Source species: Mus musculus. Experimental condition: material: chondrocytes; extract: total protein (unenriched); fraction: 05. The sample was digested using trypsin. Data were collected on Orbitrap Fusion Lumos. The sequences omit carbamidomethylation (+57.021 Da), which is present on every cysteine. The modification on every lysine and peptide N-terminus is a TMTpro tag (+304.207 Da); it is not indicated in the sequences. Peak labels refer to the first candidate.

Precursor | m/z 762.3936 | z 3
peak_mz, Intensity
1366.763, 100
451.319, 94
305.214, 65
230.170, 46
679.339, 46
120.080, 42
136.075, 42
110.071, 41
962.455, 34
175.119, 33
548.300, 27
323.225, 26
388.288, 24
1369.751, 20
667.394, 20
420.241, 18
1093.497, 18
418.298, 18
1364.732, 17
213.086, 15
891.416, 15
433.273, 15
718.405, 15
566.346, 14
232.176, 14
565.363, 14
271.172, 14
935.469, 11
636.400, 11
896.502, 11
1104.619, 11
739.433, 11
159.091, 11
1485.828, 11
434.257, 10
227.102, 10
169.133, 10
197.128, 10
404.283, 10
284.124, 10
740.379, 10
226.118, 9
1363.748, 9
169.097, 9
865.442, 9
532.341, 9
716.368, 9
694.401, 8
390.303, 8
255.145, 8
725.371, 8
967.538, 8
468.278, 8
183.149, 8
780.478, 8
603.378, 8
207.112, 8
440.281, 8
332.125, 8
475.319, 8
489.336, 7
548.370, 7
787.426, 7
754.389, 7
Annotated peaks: 284.124 is internal-PN(deam)A | 305.214 is cleaved tag | 433.273 is b1 | 451.319 is y1 | 548.300 is b2 | 566.346 is y2 | 667.394 is y3 | 679.339 is b3 | 780.478 is y4 | 891.416 is b5 | 962.455 is b6 | 1093.497 is b7
Shortlist:
* QDMPN(deam)AMPVSELTDK	confident
Mass error: +0.6 ppm
Explained intensity: 31%
Backbone bonds with an ion: 10 of 14
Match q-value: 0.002
Measured neutral mass: 2284.159 Da
Order taken from the database: P4-N5, P8-E11